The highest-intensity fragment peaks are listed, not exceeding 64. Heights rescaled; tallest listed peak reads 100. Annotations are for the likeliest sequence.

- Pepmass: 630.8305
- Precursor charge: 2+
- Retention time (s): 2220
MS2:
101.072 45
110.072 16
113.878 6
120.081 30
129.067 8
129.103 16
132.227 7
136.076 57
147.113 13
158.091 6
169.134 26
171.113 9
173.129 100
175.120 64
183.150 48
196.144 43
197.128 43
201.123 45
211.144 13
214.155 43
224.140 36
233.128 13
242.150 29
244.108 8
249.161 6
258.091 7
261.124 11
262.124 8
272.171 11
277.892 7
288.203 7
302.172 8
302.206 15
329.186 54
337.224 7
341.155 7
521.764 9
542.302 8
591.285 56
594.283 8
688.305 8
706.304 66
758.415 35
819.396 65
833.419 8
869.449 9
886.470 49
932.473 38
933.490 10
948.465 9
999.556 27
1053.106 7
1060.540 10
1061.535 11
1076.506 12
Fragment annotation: y1 at 175.12; y5 at 591.29; y6 at 706.30; y7 at 819.40; y8 at 932.47; y9 at 1060.54; b2 at 201.12; b3 at 329.19; y1-NH3 at 158.09; y6-H2O at 688.31; y9-H2O 2+ at 521.76; a2 at 173.13; Imm-Q at 101.07; y9 isotope at 1061.54
Interpretation: SIQLLDSNNTR
Estimated probability: 99%
Formula: C51H89N17O20; Precursor mass error: -0.4 ppm; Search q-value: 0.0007; Species: Phaeodactylum tricornutum

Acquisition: The sample was taken from Phaeodactylum tricornutum. Conditions of this sample: strain: Pt1 CCMP2561; material: cells; time: 7 days. Protease: trypsin. The peptide ions were fragmented by HCD; the mass spectrometer was Q Exactive HF.